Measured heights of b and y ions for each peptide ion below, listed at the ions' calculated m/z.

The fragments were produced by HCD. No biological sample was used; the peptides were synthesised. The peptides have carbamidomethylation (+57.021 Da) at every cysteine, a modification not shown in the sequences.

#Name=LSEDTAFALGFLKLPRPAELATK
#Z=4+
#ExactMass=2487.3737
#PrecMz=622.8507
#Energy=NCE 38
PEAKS
147.113 | 29.5 = y1
201.123 | 86.7 = b2
248.160 | 35.6 = y2
319.198 | 16.2 = y3
330.166 | 8.7 = b3
432.282 | 15.1 = y4
446.282 | 4.4 = y12^3+
491.788 | 7.1 = y9^2+
495.305 | 3.0 = y13^3+
514.312 | 9.7 = y14^3+
548.330 | 6.8 = y10^2+
552.007 | 7.2 = y15^3+
575.686 | 5.9 = y16^3+
612.377 | 25.5 = y11^2+
624.708 | 9.5 = y17^3+
648.387 | 4.9 = y18^3+
668.919 | 23.7 = y12^2+
729.414 | 8.4 = y7
742.453 | 17.0 = y13^2+
770.964 | 100.0 = y14^2+
827.506 | 58.6 = y15^2+
863.025 | 75.0 = y16^2+
929.017 | 5.5 = b17^2+
936.559 | 44.2 = y17^2+
972.077 | 14.2 = y18^2+
982.568 | 63.4 = y9
1022.601 | 4.1 = y19^2+
1095.652 | 30.9 = y10
1223.747 | 28.9 = y11
1336.831 | 9.6 = y12
1540.921 | 6.8 = y14
//

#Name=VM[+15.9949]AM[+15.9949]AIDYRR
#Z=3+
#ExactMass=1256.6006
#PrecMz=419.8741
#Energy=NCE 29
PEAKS
175.119 | 18.6 = y1
247.111 | 11.0 = b2
247.645 | 100.0 = y3^2+
305.159 | 1.0 = y4^2+
318.148 | 1.6 = b3
361.701 | 3.6 = y5^2+
397.219 | 13.1 = y6^2+
470.737 | 7.4 = y7^2+
494.283 | 10.7 = y3
506.256 | 47.5 = y8^2+
579.773 | 20.8 = y9^2+
609.310 | 1.9 = y4
722.394 | 1.5 = y5
//

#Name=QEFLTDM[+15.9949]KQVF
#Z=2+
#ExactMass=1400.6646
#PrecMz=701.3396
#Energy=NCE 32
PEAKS
166.086 | 60.9 = y1
258.108 | 100.0 = b2
265.155 | 26.1 = y2
393.213 | 5.2 = y3
405.177 | 68.3 = b3
505.237 | 11.5 = b8^2+
518.261 | 6.5 = b4
521.308 | 21.3 = y4
619.309 | 8.2 = b5
668.344 | 14.8 = y5
783.371 | 13.0 = y6
884.418 | 24.0 = y7
997.502 | 11.2 = y8
1009.466 | 14.3 = b8
1137.525 | 4.3 = b9
1144.571 | 9.2 = y9
//

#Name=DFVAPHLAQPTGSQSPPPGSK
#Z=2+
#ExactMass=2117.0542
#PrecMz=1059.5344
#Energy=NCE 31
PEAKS
147.113 | 1.4 = y1
234.145 | 1.9 = y2
263.103 | 22.1 = b2
291.166 | 1.0 = y3
362.171 | 22.8 = b3
388.219 | 14.5 = y4
433.208 | 7.0 = b4
485.272 | 42.7 = y5
530.261 | 2.8 = b5
582.325 | 100.0 = y6
667.320 | 15.4 = b6
669.357 | 12.7 = y7
726.378 | 0.7 = y15^2+
768.876 | 1.1 = b15^2+
780.404 | 19.0 = b7
794.908 | 8.3 = y16^2+
797.415 | 2.4 = y8
843.434 | 33.7 = y17^2+
851.441 | 16.6 = b8
878.952 | 7.4 = y18^2+
884.447 | 3.2 = y9
928.487 | 2.2 = y19^2+
941.469 | 5.2 = y10
979.500 | 28.3 = b9
1002.021 | 2.6 = y20^2+
1042.516 | 5.3 = y11
1076.552 | 1.5 = b10
1139.569 | 48.7 = y12
1177.600 | 2.6 = b11
1234.621 | 1.4 = b12
1267.628 | 7.9 = y13
1321.654 | 4.3 = b13
1338.665 | 20.0 = y14
1449.712 | 3.5 = b14
1451.749 | 10.0 = y15
1536.744 | 10.3 = b15
1588.808 | 3.0 = y16
1633.797 | 1.1 = b16
1685.861 | 9.2 = y17
1756.898 | 1.2 = y18
//

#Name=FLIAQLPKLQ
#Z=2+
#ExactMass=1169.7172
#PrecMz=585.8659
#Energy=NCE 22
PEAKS
147.076 | 8.7 = y1
260.160 | 6.0 = y2
261.160 | 100.0 = b2
363.729 | 4.2 = y6^2+
374.244 | 47.0 = b3
388.255 | 3.4 = y3
399.248 | 1.6 = y7^2+
445.281 | 28.1 = b4
455.790 | 35.2 = y8^2+
456.289 | 15.2 = b8^2+
485.308 | 77.9 = y4
512.332 | 4.2 = y9^2+
512.831 | 18.8 = b9^2+
573.340 | 31.7 = b5
598.392 | 42.3 = y5
686.424 | 47.4 = b6
726.451 | 46.7 = y6
783.476 | 2.7 = b7
797.488 | 85.1 = y7
910.572 | 69.7 = y8
911.571 | 28.2 = b8
1024.655 | 20.4 = b9
//

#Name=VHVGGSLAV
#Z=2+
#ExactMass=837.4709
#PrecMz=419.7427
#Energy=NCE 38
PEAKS
118.086 | 57.0 = y1
189.123 | 31.3 = y2
237.135 | 100.0 = b2
336.203 | 38.6 = b3
393.224 | 3.8 = b4
450.246 | 8.3 = b5
537.278 | 27.4 = b6
650.362 | 9.2 = b7
721.399 | 2.2 = b8
//

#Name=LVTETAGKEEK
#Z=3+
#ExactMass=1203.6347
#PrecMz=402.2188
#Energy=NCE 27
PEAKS
147.113 | 5.3 = y1
203.103 | 28.2 = y3^2+
213.160 | 17.0 = b2
276.155 | 9.0 = y2
295.661 | 1.1 = y5^2+
314.207 | 0.7 = b3
331.179 | 1.7 = y6^2+
381.703 | 14.3 = y7^2+
405.198 | 3.1 = y3
443.250 | 0.2 = b4
446.225 | 9.2 = y8^2+
496.748 | 100.0 = y9^2+
529.772 | 0.3 = b10^2+
533.293 | 4.5 = y4
544.298 | 0.2 = b5
546.283 | 28.2 = y10^2+
590.314 | 16.5 = y5
661.352 | 18.0 = y6
762.399 | 52.8 = y7
891.442 | 9.5 = y8
992.490 | 3.0 = y9
//

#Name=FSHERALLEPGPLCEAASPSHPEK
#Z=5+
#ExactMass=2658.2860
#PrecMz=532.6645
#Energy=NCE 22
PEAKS
147.113 | 3.0 = y1
187.108 | 2.7 = y3^2+
235.108 | 2.2 = b2
347.680 | 13.8 = y6^2+
351.505 | 1.9 = y10^3+
373.208 | 5.7 = y3
391.196 | 11.3 = y7^2+
404.849 | 22.5 = y11^3+
413.216 | 2.7 = b11^3+
426.714 | 10.7 = y8^2+
445.567 | 28.7 = b12^3+
462.233 | 20.5 = y9^2+
474.894 | 13.7 = y13^3+
477.761 | 3.0 = b8^2+
483.261 | 8.2 = b13^3+
510.267 | 4.7 = y4
526.754 | 27.7 = y10^2+
536.605 | 2.7 = b14^3+
542.283 | 16.5 = b9^2+
579.619 | 3.0 = b15^3+
606.769 | 55.9 = y11^2+
619.320 | 100.0 = b11^2+
663.311 | 8.6 = y12^2+
667.846 | 9.1 = b12^2+
668.335 | 5.7 = y19^3+
694.352 | 12.3 = y6
724.388 | 31.9 = b13^2+
781.384 | 5.7 = y7
804.404 | 4.3 = b14^2+
838.401 | 4.3 = b23^3+
852.421 | 3.2 = y8
868.925 | 3.0 = b15^2+
923.458 | 2.7 = y9
1083.558 | 4.5 = b9
//